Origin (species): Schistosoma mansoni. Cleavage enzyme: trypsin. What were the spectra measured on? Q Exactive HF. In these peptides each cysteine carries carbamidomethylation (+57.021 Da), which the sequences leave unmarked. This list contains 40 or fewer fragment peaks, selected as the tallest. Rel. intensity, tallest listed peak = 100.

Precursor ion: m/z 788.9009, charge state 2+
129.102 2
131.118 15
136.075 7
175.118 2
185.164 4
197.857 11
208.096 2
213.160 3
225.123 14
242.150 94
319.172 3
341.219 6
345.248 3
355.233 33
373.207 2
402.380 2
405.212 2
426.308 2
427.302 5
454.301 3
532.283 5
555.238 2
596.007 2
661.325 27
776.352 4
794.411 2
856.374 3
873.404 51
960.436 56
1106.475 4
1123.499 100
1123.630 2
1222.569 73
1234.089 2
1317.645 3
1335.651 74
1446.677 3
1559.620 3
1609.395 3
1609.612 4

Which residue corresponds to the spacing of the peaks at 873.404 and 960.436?
The peaks are 87.032 apart, matching serine (S) with residue mass 87.032.

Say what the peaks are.
  175.118 y1 +R
  319.172 y3 +SG
  532.283 y5 +NV
  661.325 y6 +E
  776.352 y7 +D
  873.404 y8 +P
  960.436 y9 +S
  1123.499 y10 +Y
  1222.569 y11 +V
  1335.651 y12 +I
  242.150 b2 +IQ
  355.233 b3 +I
  454.301 b4 +V
  856.374 y8-17
  1106.475 y10-17
  1317.645 y12-18
  1446.677 y13-17
  225.123 b2-17
  426.308 a4
  185.164 internal IV-28
  213.160 internal IV
  341.219 internal QIV
  555.238 internal PDENV
  136.075 imm Y

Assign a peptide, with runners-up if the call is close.
IQIVYSPDENVSGR
Estimated confidence: almost certain, 99%

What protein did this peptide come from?
Calpain (P27730), residues 4 to 17; number of other genes with the same peptide: 1.